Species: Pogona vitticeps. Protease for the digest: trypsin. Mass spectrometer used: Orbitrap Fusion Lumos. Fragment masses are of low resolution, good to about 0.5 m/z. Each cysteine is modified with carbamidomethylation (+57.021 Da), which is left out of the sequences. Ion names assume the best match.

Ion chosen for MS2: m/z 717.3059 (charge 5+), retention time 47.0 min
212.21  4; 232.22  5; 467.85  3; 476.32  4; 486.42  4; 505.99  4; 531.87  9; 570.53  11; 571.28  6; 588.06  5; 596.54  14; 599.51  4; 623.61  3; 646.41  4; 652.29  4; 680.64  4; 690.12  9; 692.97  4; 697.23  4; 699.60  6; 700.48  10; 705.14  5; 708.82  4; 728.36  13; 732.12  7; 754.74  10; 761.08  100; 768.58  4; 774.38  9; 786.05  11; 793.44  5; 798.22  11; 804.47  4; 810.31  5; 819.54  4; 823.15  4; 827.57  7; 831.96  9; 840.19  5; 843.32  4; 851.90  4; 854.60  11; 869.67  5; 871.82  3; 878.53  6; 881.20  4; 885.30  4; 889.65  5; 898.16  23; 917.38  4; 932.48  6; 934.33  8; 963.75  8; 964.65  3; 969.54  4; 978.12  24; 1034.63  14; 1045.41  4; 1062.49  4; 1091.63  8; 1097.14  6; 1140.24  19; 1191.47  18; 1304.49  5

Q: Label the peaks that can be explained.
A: {"y16^2+": 978.12, "y15^2+": 898.16, "y19^2+": 1140.24, "b9": 1191.47, "b9^2+": 596.54, "y17^2+": 1034.63, "y18^3+": 728.36, "y20^3+": 798.22, "y13^2+": 786.05, "y14^2+ or y7": 854.60, "y17^3+": 690.12, "b6": 774.38, "b8^2+": 531.87, "b7": 934.33, "y18^2+": 1091.63, "b10": 1304.49, "a2": 232.22, "b8-17": 1045.41, "b8": 1062.49, "b7-17": 917.38, "b7^2+": 467.85}

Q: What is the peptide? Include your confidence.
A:
  CVDRNECQEIPNICSHGDCIDREGGYICR	0.99